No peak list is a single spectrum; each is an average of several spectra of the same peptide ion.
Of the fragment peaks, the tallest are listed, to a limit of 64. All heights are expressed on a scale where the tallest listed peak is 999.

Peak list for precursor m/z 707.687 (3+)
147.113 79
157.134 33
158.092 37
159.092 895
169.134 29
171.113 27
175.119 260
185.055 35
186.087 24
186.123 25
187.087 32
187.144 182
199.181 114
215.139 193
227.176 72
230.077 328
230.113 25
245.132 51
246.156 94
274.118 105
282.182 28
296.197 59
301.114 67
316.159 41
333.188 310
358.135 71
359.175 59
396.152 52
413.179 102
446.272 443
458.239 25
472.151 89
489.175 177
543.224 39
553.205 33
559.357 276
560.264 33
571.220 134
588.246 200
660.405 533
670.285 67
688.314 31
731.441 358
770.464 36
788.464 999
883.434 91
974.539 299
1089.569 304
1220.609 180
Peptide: NN(deam)AGMVVTLMDWGATLLSAR
Match confidence: likely
Other possibilities: N(deam)NAGMVVTLMDWGATLLSAR [unlikely]
The site of the modification is ambiguous.
Protein match: Aldose 1-epimerase (galM, P0A9C3); Protein positions: 22-41
Peak identities under the best match: y1-17 = 158.092, W immonium = 159.092, y1 = 175.119, internal-TL-28 = 187.144, internal-LL-28 = 199.181, internal-TL = 215.139, internal-LL = 227.176, b2 = 230.077, internal-GAT = 230.113, internal-LM = 245.132, y2 = 246.156, b3 = 301.114, y3-17 = 316.159, y3 = 333.188, b4 = 358.135, internal-AGMV = 359.175, y4 = 446.272, b5-17 = 472.151, b5 = 489.175, y5 = 559.357, b6-17 = 571.220, b6 = 588.246, y6 = 660.405, b7-17 = 670.285, y7 = 731.441, y8 = 788.464, b9-18 = 883.434, y9 = 974.539, y10 = 1089.569, y11 = 1220.609

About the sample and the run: Sample source (organism): Escherichia coli. Fragmentation technique: HCD.